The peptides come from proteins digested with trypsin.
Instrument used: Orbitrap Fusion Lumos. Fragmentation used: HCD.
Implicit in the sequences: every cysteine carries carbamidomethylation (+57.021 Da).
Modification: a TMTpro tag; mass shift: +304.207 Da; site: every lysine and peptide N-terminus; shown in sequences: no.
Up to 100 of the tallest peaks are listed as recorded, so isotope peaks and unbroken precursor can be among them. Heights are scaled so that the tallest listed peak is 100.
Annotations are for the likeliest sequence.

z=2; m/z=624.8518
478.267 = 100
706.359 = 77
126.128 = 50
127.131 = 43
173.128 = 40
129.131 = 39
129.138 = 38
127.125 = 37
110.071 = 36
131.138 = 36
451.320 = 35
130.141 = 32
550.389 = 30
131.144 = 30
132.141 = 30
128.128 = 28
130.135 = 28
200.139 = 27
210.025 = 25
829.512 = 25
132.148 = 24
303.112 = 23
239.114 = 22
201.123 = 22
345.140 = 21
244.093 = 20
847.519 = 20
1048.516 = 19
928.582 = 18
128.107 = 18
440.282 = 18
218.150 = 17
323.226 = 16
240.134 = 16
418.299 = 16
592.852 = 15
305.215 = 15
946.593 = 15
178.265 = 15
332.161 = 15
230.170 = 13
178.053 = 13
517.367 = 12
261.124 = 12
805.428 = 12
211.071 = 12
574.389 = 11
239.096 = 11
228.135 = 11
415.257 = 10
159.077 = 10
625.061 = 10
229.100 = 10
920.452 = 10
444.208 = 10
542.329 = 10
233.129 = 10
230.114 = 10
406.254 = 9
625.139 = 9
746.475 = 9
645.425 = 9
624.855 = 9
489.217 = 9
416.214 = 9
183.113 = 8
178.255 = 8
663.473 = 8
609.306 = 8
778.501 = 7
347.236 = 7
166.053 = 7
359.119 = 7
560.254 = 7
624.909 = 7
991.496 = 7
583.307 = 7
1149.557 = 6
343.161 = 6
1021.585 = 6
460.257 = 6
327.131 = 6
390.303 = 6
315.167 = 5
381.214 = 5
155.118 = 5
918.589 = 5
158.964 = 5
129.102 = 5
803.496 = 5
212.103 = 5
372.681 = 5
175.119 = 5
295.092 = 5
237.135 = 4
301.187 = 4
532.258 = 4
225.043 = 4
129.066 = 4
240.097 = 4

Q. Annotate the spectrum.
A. y1 166.053 | y2 303.112 | b1 418.299 | b2 517.367 | b3 574.389 | b4 645.425 | b5 746.475 | b6 847.519 | b7 946.593 | b8++ 542.329 | y2-CH4SO 239.114 | b6-H2O 829.512 | b7-H2O 928.582 | a1 390.303 | a7 918.589 | p-CH4SO++ 592.852 | p++ 624.855 | immonium H 110.071 | cleaved tag 305.215 | reporter 126.128 | reporter 127.125 | reporter 127.131 | reporter 128.128 | reporter 129.131 | reporter 129.138 | reporter 130.135 | reporter 130.141 | reporter 131.138 | reporter 131.144 | reporter 132.141 | reporter 132.148

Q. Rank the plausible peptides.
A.
* LVGATTVHM[Oxidation] [99%]

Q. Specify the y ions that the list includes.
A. y1 and y2.